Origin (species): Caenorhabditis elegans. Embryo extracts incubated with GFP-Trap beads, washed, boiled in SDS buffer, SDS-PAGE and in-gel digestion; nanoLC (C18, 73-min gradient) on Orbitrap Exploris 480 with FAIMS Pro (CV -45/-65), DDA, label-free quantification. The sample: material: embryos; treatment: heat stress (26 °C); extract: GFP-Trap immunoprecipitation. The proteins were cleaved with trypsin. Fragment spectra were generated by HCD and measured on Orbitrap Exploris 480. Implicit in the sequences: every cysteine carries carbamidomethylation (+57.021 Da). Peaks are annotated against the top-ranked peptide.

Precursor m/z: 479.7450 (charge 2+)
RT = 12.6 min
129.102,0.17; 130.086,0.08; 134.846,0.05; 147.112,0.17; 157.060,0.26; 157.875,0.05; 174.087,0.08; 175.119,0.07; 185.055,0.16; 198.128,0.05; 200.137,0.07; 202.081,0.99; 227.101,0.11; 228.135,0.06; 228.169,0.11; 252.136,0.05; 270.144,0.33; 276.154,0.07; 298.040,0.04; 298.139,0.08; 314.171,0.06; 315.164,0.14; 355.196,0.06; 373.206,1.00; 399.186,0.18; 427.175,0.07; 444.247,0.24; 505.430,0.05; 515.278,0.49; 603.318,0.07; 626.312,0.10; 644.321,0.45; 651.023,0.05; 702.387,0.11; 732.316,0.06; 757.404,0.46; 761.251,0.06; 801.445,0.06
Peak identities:
147.112	y1 +K
276.154	y2 +E
373.206	y3 +P
444.247	y4 +A
515.278	y5 +A
644.321	y6 +E
757.404	y7 +L
202.081	b2 +SN
315.164	b3 +L
129.102	y1-H2O
130.086	y1-NH3
355.196	y3-H2O
626.312	y6-H2O
185.055	b2-NH3
298.139	b3-NH3
174.087	a2
200.137	NL-CO internal
227.101	PE internal
228.135	NL internal
314.171	LEA internal
Best candidate: SNLEAAPEK 99%
PTMs: none
Chemical formula: C40H67N11O16
Calculated monoisotopic mass: 957.4767 Da
Error: -1.3 ppm
Matched intensity: 74%
Taxon: Caenorhabditis elegans
Stretches of unproven order: S1-N2